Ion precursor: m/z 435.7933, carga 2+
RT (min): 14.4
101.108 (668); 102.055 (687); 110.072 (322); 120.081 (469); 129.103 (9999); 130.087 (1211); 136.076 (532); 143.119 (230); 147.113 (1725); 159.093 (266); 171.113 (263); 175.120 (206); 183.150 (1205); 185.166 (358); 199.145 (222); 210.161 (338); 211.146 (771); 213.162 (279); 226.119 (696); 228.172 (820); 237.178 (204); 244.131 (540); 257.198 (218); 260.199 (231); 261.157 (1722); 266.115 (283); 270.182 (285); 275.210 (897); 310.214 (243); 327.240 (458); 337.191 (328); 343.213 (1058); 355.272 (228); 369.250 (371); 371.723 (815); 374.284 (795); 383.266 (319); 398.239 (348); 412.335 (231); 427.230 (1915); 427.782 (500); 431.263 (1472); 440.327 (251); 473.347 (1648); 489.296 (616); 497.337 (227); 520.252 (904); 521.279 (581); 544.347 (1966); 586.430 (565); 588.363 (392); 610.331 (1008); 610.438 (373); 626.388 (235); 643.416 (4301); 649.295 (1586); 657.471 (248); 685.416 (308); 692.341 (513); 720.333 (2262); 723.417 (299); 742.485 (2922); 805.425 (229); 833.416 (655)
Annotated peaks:
y1 +K: 147.113
y2 +N: 261.157
y4 +GI: 431.263
y5 +I: 544.347
y6 +V: 643.416
y7 +V: 742.485
b2 +KV: 228.172
b3 +V: 327.240
b4 +I: 440.327
y1-H2O: 129.103
y1-NH3: 130.087
y2-NH3: 244.131
y6-NH3: 626.388
b2-H2O: 210.161
b2-NH3: 211.146
b3-NH3: 310.214
a1: 101.108
int. VIG: 270.182
int. VVIG: 369.250
int. VIGI: 383.266
int. IGIN: 398.239
Top hit: KVVIGINK
Match probability: 0.99
Elemental formula: C40H75N11O10
Theoretical neutral mass: 869.5698 Da
Cleavages seen: 6 of 7
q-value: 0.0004
Protein match: methylmalonyl-CoA mutase (SAMN02745219_00420, A0A1M6BJS7)
Residues: 460-467
Order taken from the database: G5-I6
Further peaks fit a co-eluting peptide: FRSEEALVVKK (3+, m/z 435.92): y2 275.210, y4 473.347, b4 520.252, y5 586.430, b5 649.295, y6 657.471, b6 720.333, b7 833.416

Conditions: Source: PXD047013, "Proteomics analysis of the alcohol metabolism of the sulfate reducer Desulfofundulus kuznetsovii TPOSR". Source organism: Desulfofundulus sp. TPOSR. Sample conditions: strain: TPOSR (DSM 110707); genome: GCF_011393055.1; material: cells; treatment: lactate (20 mM) as electron donor; time: mid-exponential phase. Protein cleavage by trypsin. MS/MS on Orbitrap Exploris 480, fragmentation by HCD.